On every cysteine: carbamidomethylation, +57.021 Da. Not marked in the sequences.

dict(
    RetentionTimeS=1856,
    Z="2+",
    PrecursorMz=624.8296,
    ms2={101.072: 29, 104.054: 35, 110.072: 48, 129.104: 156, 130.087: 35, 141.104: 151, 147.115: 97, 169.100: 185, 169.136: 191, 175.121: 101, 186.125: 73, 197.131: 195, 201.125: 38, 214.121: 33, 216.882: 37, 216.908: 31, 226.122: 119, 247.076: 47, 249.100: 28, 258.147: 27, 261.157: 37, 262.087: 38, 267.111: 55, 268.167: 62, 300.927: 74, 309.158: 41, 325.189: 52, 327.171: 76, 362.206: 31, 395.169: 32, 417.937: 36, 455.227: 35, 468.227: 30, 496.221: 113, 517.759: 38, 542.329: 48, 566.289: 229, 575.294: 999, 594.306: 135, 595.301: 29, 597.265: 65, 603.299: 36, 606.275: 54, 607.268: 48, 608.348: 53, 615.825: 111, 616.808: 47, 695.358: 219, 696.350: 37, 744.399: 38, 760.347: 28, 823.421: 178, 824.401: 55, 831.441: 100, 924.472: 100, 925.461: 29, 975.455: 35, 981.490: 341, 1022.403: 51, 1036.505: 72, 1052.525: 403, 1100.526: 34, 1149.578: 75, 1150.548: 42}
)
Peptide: VPAGTQTGTNFR [0.99]
PTMs: none | Molecular formula: C53H85N17O18 | Backbone bonds with an ion: 8 of 11 | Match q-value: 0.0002 | Neutral mass: 1247.645 Da | Stretches of unproven order: G8-F11
What each peak is:
- 101.072: Q immonium
- 141.104: internal-PA-CO
- 169.100: internal-PA
- 169.136: a2
- 175.121: y1
- 197.131: b2
- 226.122: internal-PAG
- 268.167: b3
- 325.189: b4
- 327.171: internal-PAGT
- 455.227: internal-PAGTQ
- 517.759: y10-H2O^2
- 566.289: y11-H2O^2
- 575.294: y11^2
- 594.306: y5
- 615.825: parent-H2O^2
- 695.358: y6
- 823.421: y7
- 924.472: y8
- 981.490: y9
- 1052.525: y10
- 1149.578: y11

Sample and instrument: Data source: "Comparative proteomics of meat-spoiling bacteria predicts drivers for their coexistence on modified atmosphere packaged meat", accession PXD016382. Conditions of this sample: material: bacterial cells; medium: meat simulation medium; time: exponential growth phase. Proteins were proteolysed with trypsin. The peptide ions were fragmented by HCD; the mass spectrometer was Q Exactive HF-X.